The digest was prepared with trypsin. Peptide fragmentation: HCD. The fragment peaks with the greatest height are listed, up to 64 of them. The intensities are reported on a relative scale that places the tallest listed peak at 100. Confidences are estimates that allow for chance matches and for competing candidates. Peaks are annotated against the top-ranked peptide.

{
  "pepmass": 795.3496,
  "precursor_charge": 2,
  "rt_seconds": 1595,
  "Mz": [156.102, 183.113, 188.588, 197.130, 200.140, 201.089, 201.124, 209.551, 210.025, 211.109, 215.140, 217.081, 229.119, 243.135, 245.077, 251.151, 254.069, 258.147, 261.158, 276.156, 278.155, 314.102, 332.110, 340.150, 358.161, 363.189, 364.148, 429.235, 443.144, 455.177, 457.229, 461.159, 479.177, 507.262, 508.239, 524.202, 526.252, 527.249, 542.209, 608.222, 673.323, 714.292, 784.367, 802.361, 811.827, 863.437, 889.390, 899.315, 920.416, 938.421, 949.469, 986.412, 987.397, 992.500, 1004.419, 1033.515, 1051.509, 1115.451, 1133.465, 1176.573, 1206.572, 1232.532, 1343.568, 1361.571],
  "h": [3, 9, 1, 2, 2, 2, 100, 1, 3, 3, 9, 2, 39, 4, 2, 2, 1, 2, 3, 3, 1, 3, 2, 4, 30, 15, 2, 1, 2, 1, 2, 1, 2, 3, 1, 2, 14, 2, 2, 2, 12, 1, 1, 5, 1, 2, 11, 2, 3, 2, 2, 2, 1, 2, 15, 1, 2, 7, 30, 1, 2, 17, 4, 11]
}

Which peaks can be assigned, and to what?
276.156 y2, 363.189 y3, 526.252 y4, 673.323 y5, 802.361 y6, 889.390 y7, 1004.419 y8, 1133.465 y9, 1232.532 y10, 1361.571 y11, 229.119 b2, 358.161 b3, 457.229 b4, 258.147 y2-H2O, 508.239 y4-H2O, 986.412 y8-H2O, 987.397 y8-NH3, 1115.451 y9-H2O, 1343.568 y11-H2O, 211.109 b2-H2O, 340.150 b3-H2O, 201.124 a2, 429.235 a4, 215.140 internal IE-CO, 217.081 internal SE, 243.135 internal IE, 245.077 internal ED, 332.110 internal EDS, 364.148 internal SEF, 479.177 internal DSEF

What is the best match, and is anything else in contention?
DIEVEDSEFYSEK
Probability correct: 0.99
Not ruled out: none found

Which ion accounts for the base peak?
m/z 201.124 is due to a2, that is, the first 2 residues (DI), charge 1+, minus CO.